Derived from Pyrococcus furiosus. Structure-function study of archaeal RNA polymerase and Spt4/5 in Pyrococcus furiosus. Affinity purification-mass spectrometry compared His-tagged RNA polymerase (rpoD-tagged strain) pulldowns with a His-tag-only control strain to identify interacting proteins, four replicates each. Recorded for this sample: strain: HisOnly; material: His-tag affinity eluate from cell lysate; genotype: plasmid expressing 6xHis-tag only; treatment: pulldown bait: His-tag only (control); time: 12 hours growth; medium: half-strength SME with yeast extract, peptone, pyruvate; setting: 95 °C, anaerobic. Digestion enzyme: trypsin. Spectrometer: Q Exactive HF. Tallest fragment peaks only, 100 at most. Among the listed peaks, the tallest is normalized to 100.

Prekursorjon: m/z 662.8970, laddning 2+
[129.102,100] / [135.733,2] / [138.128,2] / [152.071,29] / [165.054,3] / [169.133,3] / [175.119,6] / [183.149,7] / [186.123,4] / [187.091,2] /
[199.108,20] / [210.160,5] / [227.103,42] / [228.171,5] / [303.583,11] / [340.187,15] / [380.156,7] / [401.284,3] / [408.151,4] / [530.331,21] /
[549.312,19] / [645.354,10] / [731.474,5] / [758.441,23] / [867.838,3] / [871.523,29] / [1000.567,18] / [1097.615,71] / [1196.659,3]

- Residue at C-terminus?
  R (arginine).

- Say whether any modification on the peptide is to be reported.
  None.

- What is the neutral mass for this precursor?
  1323.779 Da, obtained as 2 × (m/z − 1.00728).

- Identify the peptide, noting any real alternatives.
  KVPEIIDELIR
Confidence: confident, 99%

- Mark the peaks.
  175.119 = y1 | 199.108 = int PE-CO | 210.160 = b2-H2O | 227.103 = int PE | 228.171 = b2 | 340.187 = int PEI | 401.284 = y3 | 530.331 = y4 | 549.312 = y9 2+ | 645.354 = y5 | 758.441 = y6 | 871.523 = y7 | 1000.567 = y8 | 1097.615 = y9

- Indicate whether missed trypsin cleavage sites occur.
  1 (after K1).

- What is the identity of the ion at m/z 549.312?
  The peak at m/z 549.312 is assigned to y9 2+, which represents the last 9 residues (PEIIDELIR), charge 2+.

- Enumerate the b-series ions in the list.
  b2.